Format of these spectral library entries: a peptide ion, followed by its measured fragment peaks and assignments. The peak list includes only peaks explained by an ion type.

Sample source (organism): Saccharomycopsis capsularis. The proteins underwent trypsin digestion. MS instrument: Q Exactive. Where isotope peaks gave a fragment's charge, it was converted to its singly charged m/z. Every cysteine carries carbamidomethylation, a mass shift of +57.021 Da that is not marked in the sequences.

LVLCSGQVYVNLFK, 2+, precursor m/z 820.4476
    '101.071' '2' (immonium Q)
    '120.081' '14' (immonium F)
    '129.102' '17' (y1-H2O)
    '130.086' '7' (y1-NH3)
    '133.043' '19' (immonium C(cam))
    '136.075' '13' (immonium Y)
    '145.061' '2' (int(SG))
    '147.112' '16' (y1)
    '185.164' '100' (a2)
    '186.087' '5' (int(GQ))
    '200.138' '2' (int(QV-CO))
    '213.159' '97' (b2)
    '214.118' '2' (int(VN))
    '220.075' '6' (int(CS-CO))
    '228.134' '7' (int(QV))
    '235.144' '8' (int(VY-CO))
    '246.126' '10' (int(LC-CO))
    '248.068' '6' (int(CS))
    '263.138' '6' (int(VY))
    '273.117' '5' (int(SGQ))
    '274.121' '27' (int(LC))
    '294.180' '29' (y2)
    '305.090' '5' (int(CSG))
    '326.243' '13' (b3)
    '327.201' '5' (int(VNL))
    '361.153' '4' (int(LCS))
    '372.186' '2' (int(SGQV))
    '373.190' '5' (int(VLC))
    '377.180' '9' (int(YVN))
    '407.264' '9' (y3)
    '433.147' '7' (int(CSGQ))
    '490.267' '4' (int(QVYV))
    '504.276' '2' (y4-NH3)
    '521.304' '33' (y4)
    '620.372' '12' (y5)
    '783.439' '30' (y6)
    '882.501' '21' (y7)
    '1137.592' '2' (y10-NH3)
    '1154.604' '27' (y10)
Confidence in the match: almost certain

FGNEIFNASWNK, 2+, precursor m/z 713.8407
    '102.056' '3' (immonium E)
    '120.081' '100' (immonium F)
    '129.102' '23' (y1-H2O)
    '130.086' '6' (y1-NH3)
    '147.112' '8' (y1)
    '158.092' '2' (int(NA-CO))
    '159.091' '10' (immonium W)
    '172.071' '8' (int(GN))
    '177.102' '9' (a2)
    '186.088' '5' (int(NA))
    '187.087' '2' (b2-H2O)
    '205.097' '18' (b2)
    '215.139' '2' (int(EI-CO))
    '216.098' '8' (int(NE-CO))
    '226.082' '12' (int(NE-H2O))
    '243.134' '2' (int(EI))
    '244.092' '17' (int(NE))
    '244.128' '6' (y2-NH3)
    '246.124' '2' (int(SW-CO))
    '261.155' '32' (y2)
    '262.118' '7' (int(FN))
    '274.118' '8' (int(SW))
    '319.139' '19' (b3)
    '333.156' '4' (int(FNA))
    '339.166' '5' (int(NEI-H2O))
    '357.178' '6' (int(NEI))
    '414.196' '3' (int(GNEI))
    '420.185' '7' (a4)
    '431.156' '6' (b4-NH3)
    '447.234' '16' (y3)
    '448.181' '13' (b4)
    '533.270' '4' (a5)
    '534.265' '24' (y4)
    '544.241' '3' (b5-NH3)
    '561.263' '4' (b5)
    '605.301' '13' (y5)
    '701.336' '2' (y6-H2O)
    '702.316' '5' (y6-NH3)
    '719.344' '26' (y6)
    '849.385' '4' (y7-NH3)
    '866.410' '44' (y7)
    '876.386' '1' (b8-NH3)
    '979.492' '22' (y8)
    '1090.520' '2' (y9-H2O)
    '1108.525' '4' (y9)
    '1222.575' '1' (y10)
    '1279.591' '1' (y11)
Confidence in the match: almost certain

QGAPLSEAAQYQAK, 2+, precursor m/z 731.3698
    '101.071' '12' (a1)
    '129.102' '11' (y1-H2O)
    '130.086' '5' (y1-NH3)
    '136.075' '18' (immonium Y)
    '147.112' '12' (y1)
    '158.092' '7' (a2)
    '168.076' '25' (b2-H2O)
    '169.060' '22' (b2-NH3)
    '169.096' '4' (int(AP))
    '183.149' '58' (int(PL-CO))
    '186.087' '78' (b2)
    '200.102' '9' (int(AQ))
    '211.144' '27' (int(PL))
    '218.149' '19' (y2)
    '239.112' '31' (b3-H2O)
    '240.097' '88' (b3-NH3)
    '257.123' '100' (b3)
    '288.117' '8' (int(SEA))
    '292.128' '10' (int(QY))
    '298.175' '18' (int(PLS))
    '328.194' '9' (y3-H2O)
    '329.182' '11' (y3-NH3)
    '337.149' '33' (b4-NH3)
    '346.206' '16' (y3)
    '363.166' '6' (int(AQY))
    '450.230' '15' (b5-NH3)
    '498.242' '8' (y9^2)
    '509.270' '28' (y4)
    '603.315' '30' (y11^2)
    '620.301' '6' (y5-NH3)
    '637.323' '6' (y5)
    '708.362' '25' (y6)
    '779.398' '47' (y7)
    '807.390' '6' (b9-H2O)
    '890.415' '6' (y8-H2O)
    '908.438' '11' (y8)
    '995.470' '70' (y9)
    '1108.555' '7' (y10)
    '1205.606' '62' (y11)
Confidence in the match: almost certain

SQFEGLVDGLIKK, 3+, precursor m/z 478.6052
    '101.071' '2' (immonium Q)
    '102.055' '4' (immonium E)
    '120.080' '100' (immonium F)
    '129.102' '58' (y1-H2O)
    '130.086' '16' (y1-NH3)
    '143.117' '14' (int(GL-CO))
    '147.112' '24' (y1)
    '171.113' '3' (int(GL))
    '187.070' '8' (int(EG))
    '188.102' '6' (a2)
    '198.086' '5' (b2-H2O)
    '199.070' '9' (b2-NH3)
    '199.180' '23' (int(LI-CO))
    '215.101' '4' (int(VD))
    '216.097' '37' (b2)
    '227.175' '6' (int(LI))
    '242.187' '9' (int(IK))
    '249.122' '37' (int(FE-CO))
    '257.197' '6' (y2-H2O)
    '275.207' '22' (y2)
    '277.118' '25' (int(FE))
    '279.700' '8' (y5^2)
    '286.138' '22' (int(DGL))
    '334.138' '27' (int(FEG))
    '363.164' '3' (b3)
    '386.747' '3' (y7^2)
    '388.290' '9' (y3)
    '399.220' '3' (int(EGLV))
    '471.801' '6' (y9^2)
    '501.371' '3' (y4)
    '531.216' '5' (b5-H2O)
    '558.397' '28' (y5)
    '655.416' '3' (y6-H2O)
    '665.375' '4' (y12-NH3^2)
    '673.421' '39' (y6)
    '772.488' '27' (y7)
    '942.596' '27' (y9)
    '1218.699' '12' (y11)
Confidence in the match: almost certain

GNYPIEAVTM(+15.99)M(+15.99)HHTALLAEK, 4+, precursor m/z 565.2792
    '102.055' '5' (immonium E)
    '110.071' '6' (immonium H)
    '129.102' '22' (y1-H2O)
    '130.086' '11' (y1-NH3)
    '136.075' '100' (immonium Y)
    '144.076' '2' (a2)
    '147.112' '17' (y1)
    '155.044' '16' (b2-NH3)
    '157.132' '1' (int(AL-CO))
    '172.071' '34' (b2)
    '173.091' '4' (int(TA))
    '173.127' '2' (int(VT-CO))
    '183.148' '51' (int(PI-CO))
    '185.127' '2' (int(AL))
    '199.179' '5' (int(LL-CO))
    '201.087' '6' (int(EA))
    '201.122' '1' (int(VT))
    '211.143' '15' (int(PI))
    '215.138' '7' (int(IE-CO))
    '227.174' '1' (int(LL))
    '233.127' '4' (int(YP-CO))
    '243.133' '8' (int(IE))
    '258.144' '7' (y2-H2O)
    '261.122' '3' (int(YP))
    '276.154' '6' (y2)
    '314.170' '3' (int(IEA))
    '318.106' '4' (b3-NH3)
    '335.131' '4' (b3)
    '340.185' '6' (int(PIE))
    '347.190' '9' (y3)
    '411.222' '5' (int(PIEA))
    '460.274' '4' (y4)
    '481.747' '1' (y17^4)
    '510.290' '2' (y9^2)
    '573.356' '2' (y5)
    '644.395' '2' (y6)
    '657.322' '1' (y11^2)
    '725.374' '3' (y13-CH4SO^2)
    '745.439' '2' (y7)
    '757.381' '2' (y13^2)
    '784.388' '2' (y14-NH3^2)
    '792.887' '5' (y14^2)
    '857.410' '9' (y15^2)
    '882.490' '6' (y8)
    '1019.548' '2' (y9)
    '1350.672' '14' (y12-CH4SO)
    '1414.666' '11' (y12)
    '1520.779' '15' (y14-CH4SO)
    '1696.797' '4' (y15-NH3)
    '1923.953' '6' (y17)
Confidence in the match: almost certain